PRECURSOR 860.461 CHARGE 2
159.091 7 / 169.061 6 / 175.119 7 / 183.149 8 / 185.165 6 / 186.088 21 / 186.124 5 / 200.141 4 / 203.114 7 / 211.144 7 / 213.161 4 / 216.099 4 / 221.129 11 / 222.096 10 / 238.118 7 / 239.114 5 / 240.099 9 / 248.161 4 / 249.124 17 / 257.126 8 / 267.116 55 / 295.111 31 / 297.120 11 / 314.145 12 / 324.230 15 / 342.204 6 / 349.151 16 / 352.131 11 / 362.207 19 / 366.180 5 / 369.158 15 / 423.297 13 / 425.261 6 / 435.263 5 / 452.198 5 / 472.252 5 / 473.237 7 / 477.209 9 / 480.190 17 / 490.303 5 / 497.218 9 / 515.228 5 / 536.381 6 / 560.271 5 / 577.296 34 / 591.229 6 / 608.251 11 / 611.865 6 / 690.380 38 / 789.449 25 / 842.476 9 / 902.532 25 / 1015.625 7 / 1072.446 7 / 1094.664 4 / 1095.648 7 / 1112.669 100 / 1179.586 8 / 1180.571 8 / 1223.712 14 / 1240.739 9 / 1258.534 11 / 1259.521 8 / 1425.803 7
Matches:
* MYGQQPILVLSQNTK (confidence 99%)
Modifications: none; Monoisotopic mass: 1718.9025 Da; Intensity explained: 73%; Bond coverage: 11 of 14; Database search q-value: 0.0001
Fragment ions: [(183.149, "int. PI-CO"), (185.165, "int. LV-CO"), (186.088, "int. GQ"), (211.144, "int. PI"), (213.161, "int. LV"), (216.099, "int. SQ"), (248.161, "y2"), (257.126, "int. QQ"), (267.116, "a2"), (295.111, "b2"), (314.145, "int. GQQ"), (324.230, "int. PIL"), (349.151, "int. YGQ"), (352.131, "b3"), (362.207, "y3"), (423.297, "int. PILV"), (452.198, "a4"), (472.252, "y4-H2O"), (473.237, "y4-NH3"), (477.209, "int. YGQQ"), (480.190, "b4"), (536.381, "int. PILVL"), (560.271, "y5-NH3"), (577.296, "y5"), (591.229, "b5-NH3"), (608.251, "b5"), (611.865, "y11-H2O^2"), (690.380, "y6"), (789.449, "y7"), (902.532, "y8"), (1015.625, "y9"), (1094.664, "y10-H2O"), (1095.648, "y10-NH3"), (1112.669, "y10"), (1223.712, "y11-NH3"), (1240.739, "y11"), (1425.803, "y13")]

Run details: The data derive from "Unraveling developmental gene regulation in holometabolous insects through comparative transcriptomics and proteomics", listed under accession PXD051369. Source organism: Bombyx mori. Sample conditions: material: whole animal; time: egg, freshly laid (white); stage: egg. enzyme=trypsin. The instrument in this experiment was Orbitrap Exploris 480; ions were fragmented by HCD.